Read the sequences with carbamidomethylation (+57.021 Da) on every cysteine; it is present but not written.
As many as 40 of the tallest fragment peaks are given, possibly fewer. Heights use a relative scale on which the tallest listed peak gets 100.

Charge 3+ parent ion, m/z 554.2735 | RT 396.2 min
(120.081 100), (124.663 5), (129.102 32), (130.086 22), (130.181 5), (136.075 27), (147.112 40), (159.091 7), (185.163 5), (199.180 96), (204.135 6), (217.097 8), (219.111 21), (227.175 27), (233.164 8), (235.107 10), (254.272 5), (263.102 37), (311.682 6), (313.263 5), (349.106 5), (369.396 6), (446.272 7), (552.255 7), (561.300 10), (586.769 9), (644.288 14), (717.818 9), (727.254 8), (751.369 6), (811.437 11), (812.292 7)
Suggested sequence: LLFDMDDLHDWIK (99%)
Modified residues: none
Chemical formula: C77H113N17O22S
Theoretical neutral mass: 1659.7967 Da
Backbone bonds with an ion: 7 of 12
Protein: Spectrin beta chain (TRIADDRAFT_32414, B3SAT8)
Residues whose order the peaks leave open: M5-D7, L8-H9, W11-I12
Fragment annotation:
120.081	imm F
129.102	y1-H2O
130.086	y1-NH3
147.112	y1
159.091	imm W
199.180	a2
227.175	b2
235.107	internal FD-CO
263.102	internal FD
446.272	y3
552.255	internal LHDW
561.300	y4
586.769	y9++
644.288	y10++
717.818	y11++
811.437	y6

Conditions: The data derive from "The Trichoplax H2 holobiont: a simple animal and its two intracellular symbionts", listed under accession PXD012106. Material from Trichoplax sp. H2 was analysed. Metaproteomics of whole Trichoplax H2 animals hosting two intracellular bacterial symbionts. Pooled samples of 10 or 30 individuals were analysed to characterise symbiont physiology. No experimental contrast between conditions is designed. Digested with trypsin. MS instrument: Q Exactive | fragmentation: HCD.